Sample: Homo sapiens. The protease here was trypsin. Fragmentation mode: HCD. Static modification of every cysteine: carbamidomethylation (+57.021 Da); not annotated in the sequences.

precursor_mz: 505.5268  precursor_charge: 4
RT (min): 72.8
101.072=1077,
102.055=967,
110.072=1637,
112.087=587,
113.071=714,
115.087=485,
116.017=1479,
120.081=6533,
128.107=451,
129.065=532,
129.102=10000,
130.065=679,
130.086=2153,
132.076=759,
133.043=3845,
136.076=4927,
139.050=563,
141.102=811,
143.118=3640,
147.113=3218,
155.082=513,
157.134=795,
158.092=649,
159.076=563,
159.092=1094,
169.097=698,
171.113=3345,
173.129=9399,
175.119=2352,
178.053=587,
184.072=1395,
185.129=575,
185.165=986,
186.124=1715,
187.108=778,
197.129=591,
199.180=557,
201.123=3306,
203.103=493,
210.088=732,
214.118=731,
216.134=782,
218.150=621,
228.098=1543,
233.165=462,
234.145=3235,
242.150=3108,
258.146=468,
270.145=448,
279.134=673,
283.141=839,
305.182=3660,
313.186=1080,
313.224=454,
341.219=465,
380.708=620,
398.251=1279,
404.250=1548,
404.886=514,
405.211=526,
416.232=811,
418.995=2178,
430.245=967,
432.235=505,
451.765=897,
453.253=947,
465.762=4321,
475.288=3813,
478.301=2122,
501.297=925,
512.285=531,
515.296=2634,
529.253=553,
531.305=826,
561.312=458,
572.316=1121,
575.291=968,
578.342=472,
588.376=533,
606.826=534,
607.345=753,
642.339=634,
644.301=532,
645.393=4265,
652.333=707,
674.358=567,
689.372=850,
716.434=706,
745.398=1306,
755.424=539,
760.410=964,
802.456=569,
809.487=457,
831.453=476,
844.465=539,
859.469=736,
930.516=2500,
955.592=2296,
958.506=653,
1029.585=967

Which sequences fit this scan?
GKFGRVDVAVNCAGIAVASK
Certainty: confident
Competing matches: none in contention

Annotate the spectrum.
mz,ion
147.113,y1 +K
234.145,y2 +S
305.182,y3 +A
404.250,y4 +V
475.288,y5 +A
588.376,y6 +I
716.434,y8 +AG
186.124,b2 +GK
760.410,b7
380.708,b7 2+
430.245,b8 2+ +V
930.516,b9 +A
465.762,b9 2+
1029.585,b10 +V
515.296,b10 2+
572.316,b11 2+ +N
652.333,b12 2+ +C
129.102,y1-H2O
130.086,y1-NH3
216.134,y2-H2O
169.097,b2-NH3
158.092,b3-H2O 2+
242.150,int(AGI)
258.146,int(VAS)
313.186,int(AGIA)
341.219,int(GIAV)
112.087,imm R-NH3
120.081,imm F
133.043,imm C(cam)

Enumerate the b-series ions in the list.
b2, b7, b8, b9, b10, b11 and b12.

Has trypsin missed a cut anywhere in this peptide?
Missed cleavages: 2; C-terminal to K2 and R5.

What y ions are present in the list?
y1, y2, y3, y4, y5, y6 and y8.

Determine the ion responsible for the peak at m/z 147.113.
The signal at m/z 147.113 is annotated y1: the last residue (K), charge 1+.